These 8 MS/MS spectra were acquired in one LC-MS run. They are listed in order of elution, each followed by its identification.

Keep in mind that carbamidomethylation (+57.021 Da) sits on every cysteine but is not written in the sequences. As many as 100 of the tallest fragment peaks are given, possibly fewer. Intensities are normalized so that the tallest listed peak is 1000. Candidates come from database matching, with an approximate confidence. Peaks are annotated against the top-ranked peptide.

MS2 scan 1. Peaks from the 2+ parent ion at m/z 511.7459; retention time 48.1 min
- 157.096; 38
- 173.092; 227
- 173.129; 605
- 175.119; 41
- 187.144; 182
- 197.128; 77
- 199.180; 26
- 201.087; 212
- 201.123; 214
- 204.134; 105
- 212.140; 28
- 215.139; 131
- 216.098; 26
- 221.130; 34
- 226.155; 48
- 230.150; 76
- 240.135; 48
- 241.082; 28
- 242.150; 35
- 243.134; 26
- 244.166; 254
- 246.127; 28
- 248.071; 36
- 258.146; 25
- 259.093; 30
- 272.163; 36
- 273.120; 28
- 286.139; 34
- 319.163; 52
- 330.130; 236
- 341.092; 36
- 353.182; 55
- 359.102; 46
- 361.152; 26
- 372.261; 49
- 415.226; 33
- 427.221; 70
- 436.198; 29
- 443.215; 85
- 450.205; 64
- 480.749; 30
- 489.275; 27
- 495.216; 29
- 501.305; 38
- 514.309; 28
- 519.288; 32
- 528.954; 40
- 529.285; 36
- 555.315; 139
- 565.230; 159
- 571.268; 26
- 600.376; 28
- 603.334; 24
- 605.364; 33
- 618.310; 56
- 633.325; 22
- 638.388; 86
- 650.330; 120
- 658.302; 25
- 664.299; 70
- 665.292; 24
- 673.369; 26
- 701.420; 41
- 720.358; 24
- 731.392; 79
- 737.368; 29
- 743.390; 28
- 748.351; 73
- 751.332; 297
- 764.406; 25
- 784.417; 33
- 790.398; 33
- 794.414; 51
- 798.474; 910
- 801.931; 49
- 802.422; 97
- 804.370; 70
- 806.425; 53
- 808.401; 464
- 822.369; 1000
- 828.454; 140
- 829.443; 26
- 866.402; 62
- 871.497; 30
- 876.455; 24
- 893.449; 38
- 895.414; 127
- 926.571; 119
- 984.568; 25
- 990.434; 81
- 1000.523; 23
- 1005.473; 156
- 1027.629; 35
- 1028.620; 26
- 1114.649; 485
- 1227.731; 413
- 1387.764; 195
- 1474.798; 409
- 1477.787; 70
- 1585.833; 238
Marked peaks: 822.369 (y8); 173.129 (a2); 751.332 (y7); 244.166 (a3); 201.123 (b2); 565.230 (y5); 204.134 (y2); 664.299 (y6); 450.205 (y4); 319.163 (y3); 240.135 (internal-ASV-18); 272.163 (b3); 258.146 (internal-ASV)
Possible peptides:
#1 SIASVDMDGK - 99%
Formula: C41H71N11O17S
Error: +2.2 ppm
Backbone bonds with an ion: 7 of 9

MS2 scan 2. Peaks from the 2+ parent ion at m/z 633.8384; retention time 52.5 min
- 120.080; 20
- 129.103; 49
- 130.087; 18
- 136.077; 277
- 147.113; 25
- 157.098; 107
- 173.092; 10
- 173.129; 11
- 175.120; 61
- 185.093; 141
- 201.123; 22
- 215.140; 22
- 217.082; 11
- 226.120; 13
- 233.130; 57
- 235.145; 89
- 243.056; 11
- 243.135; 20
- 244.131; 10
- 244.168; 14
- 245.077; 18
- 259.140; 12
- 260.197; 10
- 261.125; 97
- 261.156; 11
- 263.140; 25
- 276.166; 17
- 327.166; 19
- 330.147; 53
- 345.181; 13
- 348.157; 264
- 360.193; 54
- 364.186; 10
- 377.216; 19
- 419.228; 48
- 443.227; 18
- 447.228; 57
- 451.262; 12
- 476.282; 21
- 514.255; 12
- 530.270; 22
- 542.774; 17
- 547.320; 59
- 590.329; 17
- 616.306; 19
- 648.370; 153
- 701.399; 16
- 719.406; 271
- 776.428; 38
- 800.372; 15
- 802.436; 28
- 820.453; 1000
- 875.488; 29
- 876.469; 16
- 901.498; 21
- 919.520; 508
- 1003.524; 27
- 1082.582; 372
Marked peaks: 820.453 (y8); 919.520 (y9); 1082.582 (y10); 136.077 (Y immonium); 719.406 (y7); 348.157 (b3); 648.370 (y6); 185.093 (b2); 157.098 (a2); 261.125 (internal-PY); 235.145 (internal-YV-28); 175.120 (y1); 547.320 (y5); 447.228 (b4); 233.130 (internal-PY-28); 360.193 (y3-17); 330.147 (b3-18); 419.228 (a4); 802.436 (y8-18); 263.140 (internal-YV); 530.270 (b5-18); 201.123 (internal-VT); 476.282 (y4); 377.216 (y3); 276.166 (y2); 590.329 (y11^2); 701.399 (y7-18); 226.120 (internal-ATA-18); 259.140 (y2-17); 451.262 (y9-18^2); 173.129 (internal-VT-28); 364.186 (internal-YVT); 173.092 (internal-TA); 244.131 (internal-ATA)
Possible peptides:
#1 SPYVTATAVTTR - 99%
Formula: C55H91N15O19
Error: +0.5 ppm
Backbone bonds with an ion: 11 of 11

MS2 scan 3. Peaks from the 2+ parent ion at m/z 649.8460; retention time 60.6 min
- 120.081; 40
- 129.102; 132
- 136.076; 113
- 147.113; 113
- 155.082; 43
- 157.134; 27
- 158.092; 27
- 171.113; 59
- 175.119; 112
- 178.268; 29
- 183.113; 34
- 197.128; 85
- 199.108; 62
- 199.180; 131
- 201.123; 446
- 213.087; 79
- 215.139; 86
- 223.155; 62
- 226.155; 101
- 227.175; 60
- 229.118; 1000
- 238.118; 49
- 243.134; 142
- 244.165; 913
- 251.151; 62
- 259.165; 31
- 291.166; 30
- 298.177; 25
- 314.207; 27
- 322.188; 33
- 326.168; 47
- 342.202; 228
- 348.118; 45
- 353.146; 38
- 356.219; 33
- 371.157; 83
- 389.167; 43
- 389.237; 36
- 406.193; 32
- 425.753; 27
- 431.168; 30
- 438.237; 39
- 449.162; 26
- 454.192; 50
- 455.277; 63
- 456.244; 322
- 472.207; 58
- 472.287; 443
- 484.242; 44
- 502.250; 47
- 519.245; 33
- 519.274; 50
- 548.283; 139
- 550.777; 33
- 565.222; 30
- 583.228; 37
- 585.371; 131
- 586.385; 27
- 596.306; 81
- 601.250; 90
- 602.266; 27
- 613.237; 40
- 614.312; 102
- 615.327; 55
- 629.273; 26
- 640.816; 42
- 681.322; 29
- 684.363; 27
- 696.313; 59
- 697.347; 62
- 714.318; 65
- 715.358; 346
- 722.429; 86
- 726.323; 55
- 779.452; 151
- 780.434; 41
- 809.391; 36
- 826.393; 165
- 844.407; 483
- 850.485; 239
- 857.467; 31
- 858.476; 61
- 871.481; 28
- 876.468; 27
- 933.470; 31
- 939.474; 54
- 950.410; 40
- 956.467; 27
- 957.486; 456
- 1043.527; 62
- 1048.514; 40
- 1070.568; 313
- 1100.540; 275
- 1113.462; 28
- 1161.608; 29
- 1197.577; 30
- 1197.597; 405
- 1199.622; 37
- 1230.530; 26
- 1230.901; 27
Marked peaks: 229.118 (b2); 244.165 (y2); 844.407 (y8); 957.486 (y9); 201.123 (a2); 715.358 (y7); 456.244 (y4); 1070.568 (y10); 342.202 (b3); 826.393 (y8-18); 243.134 (internal-EI); 129.102 (y1-18); 199.180 (internal-IL-28); 147.113 (y1); 614.312 (y6); 226.155 (y2-18); 215.139 (internal-EI-28); 371.157 (internal-GTPD); 596.306 (y6-18); 213.087 (internal-PD); 697.347 (y7-18); 199.108 (internal-TP); 227.175 (internal-IL); 171.113 (internal-TP-28); 939.474 (y9-18); 389.167 (internal-ETGT); 438.237 (y4-18); 1199.622 (y11); 356.219 (internal-EIL); 314.207 (a3)
Possible peptides:
#1 VEILETGTPDPK - 99%
Formula: C57H95N13O21
Error: +0.7 ppm
Backbone bonds with an ion: 9 of 11

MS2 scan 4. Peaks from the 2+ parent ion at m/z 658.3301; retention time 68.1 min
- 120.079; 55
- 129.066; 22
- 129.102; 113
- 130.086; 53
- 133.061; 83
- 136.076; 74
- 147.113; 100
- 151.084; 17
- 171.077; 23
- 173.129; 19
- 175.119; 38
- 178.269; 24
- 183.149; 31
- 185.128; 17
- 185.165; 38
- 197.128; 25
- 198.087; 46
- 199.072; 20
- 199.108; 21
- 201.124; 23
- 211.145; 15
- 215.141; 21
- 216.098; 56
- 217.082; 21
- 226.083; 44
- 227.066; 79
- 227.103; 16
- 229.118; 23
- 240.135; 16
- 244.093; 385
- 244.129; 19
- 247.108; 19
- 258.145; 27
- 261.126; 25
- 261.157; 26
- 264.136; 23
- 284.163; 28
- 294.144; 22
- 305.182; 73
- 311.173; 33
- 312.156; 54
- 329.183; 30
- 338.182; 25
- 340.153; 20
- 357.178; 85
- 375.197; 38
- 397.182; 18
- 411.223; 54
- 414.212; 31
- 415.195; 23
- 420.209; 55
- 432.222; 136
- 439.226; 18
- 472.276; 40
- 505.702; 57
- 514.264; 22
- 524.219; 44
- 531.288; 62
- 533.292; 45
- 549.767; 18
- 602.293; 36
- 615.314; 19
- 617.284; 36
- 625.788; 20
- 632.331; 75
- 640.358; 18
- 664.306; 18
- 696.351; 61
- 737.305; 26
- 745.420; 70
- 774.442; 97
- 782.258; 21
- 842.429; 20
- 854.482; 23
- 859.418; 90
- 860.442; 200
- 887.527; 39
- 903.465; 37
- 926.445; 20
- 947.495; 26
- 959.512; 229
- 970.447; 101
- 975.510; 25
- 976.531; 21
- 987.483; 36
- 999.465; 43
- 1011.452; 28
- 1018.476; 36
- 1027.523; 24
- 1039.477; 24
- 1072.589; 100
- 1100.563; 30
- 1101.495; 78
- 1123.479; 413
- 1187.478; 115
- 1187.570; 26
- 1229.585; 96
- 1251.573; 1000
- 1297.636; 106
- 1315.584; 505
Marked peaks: 129.102 (y1-18); 970.447 (y8-17); 147.113 (y1); 859.418 (y7); 136.076 (Y immonium); 305.182 (y3); 696.351 (y6); 216.098 (b2); 420.209 (y4); 312.156 (b3-17); 130.086 (y1-17); 198.087 (b2-18); 533.292 (y5); 987.483 (y8); 602.293 (b5-18); 311.173 (b3-18); 1100.563 (y9); 329.183 (b3); 258.145 (y5-18^2); 199.072 (b2-17); 439.226 (b4-18)
Possible peptides:
#1 QSIQYYLDGTK - 99%
Formula: C59H90N14O20
Error: +0.0 ppm
Backbone bonds with an ion: 8 of 10
Another precursor seems to contribute: DQIVDLTVGNNK (2+, m/z 658.35): 244.093 (b2); 261.157 (y2); 357.178 (b3); 375.197 (y3); 432.222 (y4); 531.288 (y5); 745.420 (y7); 959.512 (y9)

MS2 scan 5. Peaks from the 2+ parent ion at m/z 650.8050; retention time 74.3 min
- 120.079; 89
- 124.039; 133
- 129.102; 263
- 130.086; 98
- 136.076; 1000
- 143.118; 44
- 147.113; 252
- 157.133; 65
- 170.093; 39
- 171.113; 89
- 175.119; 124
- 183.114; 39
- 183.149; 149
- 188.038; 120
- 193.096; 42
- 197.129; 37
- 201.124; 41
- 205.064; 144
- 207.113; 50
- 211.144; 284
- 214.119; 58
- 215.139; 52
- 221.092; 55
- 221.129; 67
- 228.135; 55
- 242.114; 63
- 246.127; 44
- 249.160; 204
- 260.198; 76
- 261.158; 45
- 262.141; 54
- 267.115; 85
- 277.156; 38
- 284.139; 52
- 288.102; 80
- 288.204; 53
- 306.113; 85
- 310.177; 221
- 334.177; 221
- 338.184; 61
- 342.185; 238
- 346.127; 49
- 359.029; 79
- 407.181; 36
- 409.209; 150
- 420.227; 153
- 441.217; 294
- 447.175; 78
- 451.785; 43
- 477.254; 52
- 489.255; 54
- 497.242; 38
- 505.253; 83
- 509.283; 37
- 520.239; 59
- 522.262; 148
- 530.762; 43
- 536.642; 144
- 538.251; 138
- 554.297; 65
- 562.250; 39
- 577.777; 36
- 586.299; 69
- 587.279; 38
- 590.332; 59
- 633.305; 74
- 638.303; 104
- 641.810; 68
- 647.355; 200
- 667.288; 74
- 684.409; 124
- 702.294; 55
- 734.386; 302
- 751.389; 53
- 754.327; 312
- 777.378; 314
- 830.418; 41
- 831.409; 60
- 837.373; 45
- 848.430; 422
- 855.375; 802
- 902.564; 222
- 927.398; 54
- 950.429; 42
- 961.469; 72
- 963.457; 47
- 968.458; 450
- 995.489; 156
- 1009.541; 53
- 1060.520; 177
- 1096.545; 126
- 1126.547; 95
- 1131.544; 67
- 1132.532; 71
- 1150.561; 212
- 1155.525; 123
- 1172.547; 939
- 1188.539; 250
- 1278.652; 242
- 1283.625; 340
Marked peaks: 848.430 (y8); 734.386 (y7); 129.102 (y1-18); 147.113 (y1); 647.355 (y6); 995.489 (y9); 420.227 (y3); 205.064 (b2); 1096.545 (y10); 130.086 (y1-17); 120.079 (F immonium); 306.113 (b3); 288.102 (b3-18); 260.198 (y2); 242.114 (b3-64); 831.409 (y8-17); 590.332 (y5); 830.418 (y8-18)
Possible peptides:
#1 GM[Oxidation]TFNSGGLCIK - 99%
Formula: C54H89N15O18S2
Error: +0.2 ppm
Backbone bonds with an ion: 9 of 11

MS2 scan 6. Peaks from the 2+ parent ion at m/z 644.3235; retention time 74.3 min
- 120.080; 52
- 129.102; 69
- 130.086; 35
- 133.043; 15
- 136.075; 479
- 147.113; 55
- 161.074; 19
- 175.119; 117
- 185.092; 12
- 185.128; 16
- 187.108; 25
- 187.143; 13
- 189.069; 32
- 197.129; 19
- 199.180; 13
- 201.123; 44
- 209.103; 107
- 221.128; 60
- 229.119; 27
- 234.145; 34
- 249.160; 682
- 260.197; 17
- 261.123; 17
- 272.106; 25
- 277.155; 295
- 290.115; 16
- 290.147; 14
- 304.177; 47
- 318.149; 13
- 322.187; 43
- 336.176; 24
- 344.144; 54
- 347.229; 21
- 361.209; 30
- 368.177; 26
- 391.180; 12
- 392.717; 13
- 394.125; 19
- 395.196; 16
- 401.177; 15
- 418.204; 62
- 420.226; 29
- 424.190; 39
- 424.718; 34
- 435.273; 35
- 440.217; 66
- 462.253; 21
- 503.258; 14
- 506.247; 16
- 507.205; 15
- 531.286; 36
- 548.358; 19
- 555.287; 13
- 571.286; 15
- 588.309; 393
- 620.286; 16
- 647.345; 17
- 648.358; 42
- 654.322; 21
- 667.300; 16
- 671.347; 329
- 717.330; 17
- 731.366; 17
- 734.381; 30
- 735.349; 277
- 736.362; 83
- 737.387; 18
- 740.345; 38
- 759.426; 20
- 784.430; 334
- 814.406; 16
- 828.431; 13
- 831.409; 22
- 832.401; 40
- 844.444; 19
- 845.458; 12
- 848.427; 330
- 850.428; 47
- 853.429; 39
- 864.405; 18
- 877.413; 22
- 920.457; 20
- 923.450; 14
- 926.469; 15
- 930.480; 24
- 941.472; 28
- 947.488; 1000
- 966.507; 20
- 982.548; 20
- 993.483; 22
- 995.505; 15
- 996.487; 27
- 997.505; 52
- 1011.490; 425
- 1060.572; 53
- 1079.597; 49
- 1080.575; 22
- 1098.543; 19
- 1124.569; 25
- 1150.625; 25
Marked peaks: 947.488 (y8-64); 249.160 (a2); 136.075 (Y immonium); 1011.490 (y8); 588.309 (y5); 784.430 (y7-64); 848.427 (y7); 671.347 (y6-64); 277.155 (b2); 735.349 (y6); 175.119 (y1); 440.217 (b3); 418.204 (y3); 1060.572 (y9-64); 424.190 (internal-YLM[Oxidation]); 531.286 (y4); 424.718 (y7^2); 368.177 (y6^2); 1124.569 (y9); 336.176 (y6-64^2); 993.483 (y8-18); 831.409 (y7-17); 717.330 (y6-18); 506.247 (y8^2); 571.286 (y5-17); 401.177 (y3-17); 290.147 (y2); 318.149 (internal-LM[Oxidation]G); 392.717 (y7-64^2)
Possible peptides:
#1 YIYLM[Oxidation]GLQDR - 99%
Formula: C58H90N14O17S
Error: -0.4 ppm
Backbone bonds with an ion: 9 of 9
Another precursor seems to contribute: HALIIYDDLSK (2+, m/z 644.35): 147.113 (y1); 209.103 (b2); 234.145 (y2); 322.187 (b3); 347.229 (y3); 435.273 (b4); 462.253 (y4); 548.358 (b5); 740.345 (y6); 853.429 (y7); 941.472 (b8); 966.507 (y8); 1079.597 (y9)

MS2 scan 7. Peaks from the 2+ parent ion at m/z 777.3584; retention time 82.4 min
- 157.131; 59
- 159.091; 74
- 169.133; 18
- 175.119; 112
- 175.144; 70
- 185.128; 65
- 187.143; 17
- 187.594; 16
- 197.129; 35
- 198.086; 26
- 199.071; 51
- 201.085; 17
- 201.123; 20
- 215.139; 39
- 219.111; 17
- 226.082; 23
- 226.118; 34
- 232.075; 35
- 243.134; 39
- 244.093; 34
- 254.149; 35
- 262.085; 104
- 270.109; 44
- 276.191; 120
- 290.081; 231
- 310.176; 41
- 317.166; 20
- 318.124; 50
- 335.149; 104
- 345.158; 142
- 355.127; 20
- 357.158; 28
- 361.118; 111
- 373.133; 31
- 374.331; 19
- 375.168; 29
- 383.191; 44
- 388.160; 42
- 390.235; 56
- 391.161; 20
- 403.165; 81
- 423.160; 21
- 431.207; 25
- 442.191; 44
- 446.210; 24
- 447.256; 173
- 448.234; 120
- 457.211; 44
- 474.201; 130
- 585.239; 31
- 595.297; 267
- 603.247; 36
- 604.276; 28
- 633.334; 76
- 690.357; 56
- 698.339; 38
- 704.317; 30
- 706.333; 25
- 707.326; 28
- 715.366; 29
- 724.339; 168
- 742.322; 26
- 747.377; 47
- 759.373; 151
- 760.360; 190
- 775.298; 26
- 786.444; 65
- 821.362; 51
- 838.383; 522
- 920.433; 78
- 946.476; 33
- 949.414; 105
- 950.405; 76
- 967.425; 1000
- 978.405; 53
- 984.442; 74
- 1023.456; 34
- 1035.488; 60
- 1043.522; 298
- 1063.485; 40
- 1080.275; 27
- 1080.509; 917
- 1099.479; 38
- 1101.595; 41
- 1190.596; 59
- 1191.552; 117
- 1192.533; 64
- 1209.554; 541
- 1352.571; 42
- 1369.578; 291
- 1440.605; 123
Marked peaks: 967.425 (y7); 1080.509 (y8); 1209.554 (y9); 838.383 (y6); 1369.578 (y10); 595.297 (y4); 290.081 (internal-CE); 724.339 (y5); 345.158 (b3); 474.201 (b4); 1440.605 (y11); 448.234 (y3); 1191.552 (y9-18); 175.119 (y1); 361.118 (internal-ACE); 949.414 (y7-18); 262.085 (internal-CE-28); 335.149 (y2); 403.165 (internal-CEI); 950.405 (y7-17); 185.128 (b2); 1192.533 (y9-17); 157.131 (a2); 821.362 (y6-17); 318.124 (y2-17); 1352.571 (y10-17); 1063.485 (y8-17); 243.134 (internal-EI); 215.139 (internal-EI-28); 232.075 (internal-AC); 244.093 (internal-EN); 373.133 (internal-ENE); 431.207 (y3-17); 706.333 (y5-18); 226.082 (internal-EN-18); 355.127 (internal-ENE-18); 317.166 (a3); 391.161 (internal-NEF)
Possible peptides:
#1 LACEIENEFLCR - 99%
Formula: C65H104N18O22S2
Error: +0.5 ppm
Backbone bonds with an ion: 11 of 11

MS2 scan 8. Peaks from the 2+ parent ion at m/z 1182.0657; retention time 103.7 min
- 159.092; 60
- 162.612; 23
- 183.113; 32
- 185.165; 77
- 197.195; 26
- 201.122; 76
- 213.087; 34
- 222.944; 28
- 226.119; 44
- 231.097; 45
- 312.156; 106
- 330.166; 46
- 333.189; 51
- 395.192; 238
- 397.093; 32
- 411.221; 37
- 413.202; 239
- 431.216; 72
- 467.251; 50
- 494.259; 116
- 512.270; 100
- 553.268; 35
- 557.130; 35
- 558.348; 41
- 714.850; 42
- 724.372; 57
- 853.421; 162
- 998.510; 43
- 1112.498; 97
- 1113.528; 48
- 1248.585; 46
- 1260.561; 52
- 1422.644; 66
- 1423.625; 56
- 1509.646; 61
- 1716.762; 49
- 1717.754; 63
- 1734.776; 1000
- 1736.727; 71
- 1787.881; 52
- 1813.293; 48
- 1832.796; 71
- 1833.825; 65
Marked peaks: 413.202 (b4-18); 312.156 (b3-18); 512.270 (b5-18); 431.216 (b4); 1422.644 (y12); 1833.825 (y17); 1509.646 (y13); 724.372 (y6); 330.166 (b3); 231.097 (b2); 213.087 (b2-18)
Possible peptides:
#1 ETVTVLPGGSFFSSDDSFAMIR - 90%
Formula: C105H159N25O35S
Error: +0.7 ppm
Backbone bonds with an ion: 7 of 21

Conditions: Experimental condition: organism: Lepyronia quadrangularis; material: spermatostyles (pooled from several males); extract: SDS-PAGE gel slice, in-gel tryptic digest; fraction: gel slice 2. Protease for the digest: trypsin. Acquisition instrument: Orbitrap Fusion Lumos.